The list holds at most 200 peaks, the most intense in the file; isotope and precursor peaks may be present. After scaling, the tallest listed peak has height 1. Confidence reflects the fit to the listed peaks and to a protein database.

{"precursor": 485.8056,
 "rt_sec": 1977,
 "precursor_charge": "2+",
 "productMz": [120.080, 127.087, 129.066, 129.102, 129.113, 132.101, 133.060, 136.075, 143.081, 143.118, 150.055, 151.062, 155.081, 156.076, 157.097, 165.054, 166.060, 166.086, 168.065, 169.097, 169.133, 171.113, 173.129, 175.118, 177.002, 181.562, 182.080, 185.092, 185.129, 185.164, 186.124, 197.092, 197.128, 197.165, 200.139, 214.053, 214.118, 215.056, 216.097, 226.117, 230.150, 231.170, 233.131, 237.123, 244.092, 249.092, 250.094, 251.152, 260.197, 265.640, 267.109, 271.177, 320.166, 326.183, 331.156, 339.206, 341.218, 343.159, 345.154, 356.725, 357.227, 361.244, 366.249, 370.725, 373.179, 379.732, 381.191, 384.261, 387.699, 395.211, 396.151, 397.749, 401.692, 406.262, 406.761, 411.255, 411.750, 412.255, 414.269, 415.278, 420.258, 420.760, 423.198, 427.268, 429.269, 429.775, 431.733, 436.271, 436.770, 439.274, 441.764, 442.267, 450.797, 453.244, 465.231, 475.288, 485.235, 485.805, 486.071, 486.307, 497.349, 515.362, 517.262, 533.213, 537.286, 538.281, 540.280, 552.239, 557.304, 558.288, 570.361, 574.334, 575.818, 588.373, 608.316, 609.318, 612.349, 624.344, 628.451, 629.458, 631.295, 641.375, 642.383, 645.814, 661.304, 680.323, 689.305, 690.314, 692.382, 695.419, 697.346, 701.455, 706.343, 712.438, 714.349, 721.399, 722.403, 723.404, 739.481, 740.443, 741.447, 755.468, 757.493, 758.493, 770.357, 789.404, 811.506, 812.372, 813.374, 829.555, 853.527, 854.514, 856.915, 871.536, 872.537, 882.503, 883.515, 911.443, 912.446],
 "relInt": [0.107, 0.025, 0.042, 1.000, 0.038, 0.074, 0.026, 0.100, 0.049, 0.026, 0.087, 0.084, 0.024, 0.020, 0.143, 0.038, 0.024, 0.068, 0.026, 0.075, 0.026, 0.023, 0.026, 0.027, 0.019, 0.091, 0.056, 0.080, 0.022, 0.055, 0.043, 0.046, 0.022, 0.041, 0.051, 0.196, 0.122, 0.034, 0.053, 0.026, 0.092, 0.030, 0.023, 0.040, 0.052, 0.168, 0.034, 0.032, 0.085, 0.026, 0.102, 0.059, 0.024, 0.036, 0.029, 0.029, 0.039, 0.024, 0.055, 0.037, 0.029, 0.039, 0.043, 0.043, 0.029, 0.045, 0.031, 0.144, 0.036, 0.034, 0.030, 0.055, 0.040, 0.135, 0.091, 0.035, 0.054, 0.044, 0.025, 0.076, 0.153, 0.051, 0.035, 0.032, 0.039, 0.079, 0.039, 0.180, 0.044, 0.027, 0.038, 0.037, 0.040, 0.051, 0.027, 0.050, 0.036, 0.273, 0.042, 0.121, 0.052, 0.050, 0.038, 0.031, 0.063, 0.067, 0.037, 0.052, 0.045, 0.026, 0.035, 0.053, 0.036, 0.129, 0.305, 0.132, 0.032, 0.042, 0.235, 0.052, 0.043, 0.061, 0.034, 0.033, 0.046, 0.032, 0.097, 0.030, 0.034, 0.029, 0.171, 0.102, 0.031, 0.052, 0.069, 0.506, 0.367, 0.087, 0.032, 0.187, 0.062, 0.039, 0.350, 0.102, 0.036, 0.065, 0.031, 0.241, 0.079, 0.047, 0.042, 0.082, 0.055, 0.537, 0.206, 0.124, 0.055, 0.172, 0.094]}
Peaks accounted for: y1 +L = 132.101, y2 +V = 231.170, y4 +RK = 515.362, y5 +I = 628.451, y6 +E = 757.493, y7 +N = 871.536, y7(2+) = 436.271, b2 +VN = 214.118, b3 +E = 343.159, b5 +IR = 612.349, b6 +K = 740.443, b6(2+) = 370.725, b7(2+) +V = 420.258, y6-H2O = 739.481, y7-H2O = 853.527, y7-NH3 = 854.514, y7-H2O(2+) = 427.268, b2-NH3 = 197.092, b7-H2O(2+) = 411.255, b7-NH3(2+) = 411.750, a2 = 186.124, precursor(2+) = 485.805, Imm-R = 129.113, b7-NH3(2+)+i = 412.255, b7(2+)+i = 420.760, y7(2+)+i = 436.770, precursor(2+)+i = 486.307, y5+i = 629.458, b6+i = 741.447, y6+i = 758.493, y7+i = 872.537
Peptide matches: {"VNEIRKVL": "99%"}
Mods: none
Chemical formula: C43H79N13O12
Mass error: -0.5 ppm
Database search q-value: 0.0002
From protein: Guanine nucleotide exchange factor DBS (MCF2L, O15068)
Precursor neutral mass: 969.597 Da

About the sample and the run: Taxon: Homo sapiens. Peptides were generated by digestion with chymotrypsin. MS/MS on Orbitrap Eclipse, fragmentation by HCD.